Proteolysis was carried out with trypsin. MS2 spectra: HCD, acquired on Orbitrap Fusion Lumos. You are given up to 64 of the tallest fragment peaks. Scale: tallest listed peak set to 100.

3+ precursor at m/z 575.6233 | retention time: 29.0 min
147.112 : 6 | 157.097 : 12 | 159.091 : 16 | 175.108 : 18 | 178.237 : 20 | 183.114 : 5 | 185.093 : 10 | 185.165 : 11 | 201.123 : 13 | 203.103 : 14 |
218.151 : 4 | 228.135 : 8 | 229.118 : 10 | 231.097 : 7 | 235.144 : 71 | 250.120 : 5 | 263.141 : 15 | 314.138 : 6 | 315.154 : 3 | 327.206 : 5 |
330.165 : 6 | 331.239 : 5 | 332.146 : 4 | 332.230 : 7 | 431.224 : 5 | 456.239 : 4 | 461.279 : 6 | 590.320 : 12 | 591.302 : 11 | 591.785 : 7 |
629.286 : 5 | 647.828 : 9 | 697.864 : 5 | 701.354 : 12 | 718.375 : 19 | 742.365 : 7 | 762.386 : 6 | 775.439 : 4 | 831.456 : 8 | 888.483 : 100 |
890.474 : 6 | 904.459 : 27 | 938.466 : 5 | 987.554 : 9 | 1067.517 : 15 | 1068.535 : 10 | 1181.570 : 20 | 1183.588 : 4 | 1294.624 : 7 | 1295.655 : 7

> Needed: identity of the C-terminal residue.
Lysine, symbol K.

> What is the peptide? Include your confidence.
1) TTEVINYWQEEGKK (confident, 99%)

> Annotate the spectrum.
147.112 -> y1, 332.230 -> y3, 461.279 -> y4, 590.320 -> y5, 718.375 -> y6, 904.459 -> y7, 1067.517 -> y8, 1181.570 -> y9, 1294.624 -> y10, 647.828 -> y10++, 203.103 -> b2, 332.146 -> b3, 701.354 -> y6-NH3, 185.093 -> b2-H2O, 314.138 -> b3-H2O, 175.108 -> a2, 327.206 -> int. VIN, 330.165 -> int. TEV, 159.091 -> imm W

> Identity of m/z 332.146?
The m/z 332.146 peak is b3, meaning the first 3 residues (TTE), charge 1+.

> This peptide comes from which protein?
Small ribosomal subunit protein cS23 (ycf65, Q1XDD6, Pyropia yezoensis), residues 72 to 85; number of other genes with the same peptide: 1.

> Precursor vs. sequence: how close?
The m/z should be 575.6212 in theory, so the error is +3.7 ppm.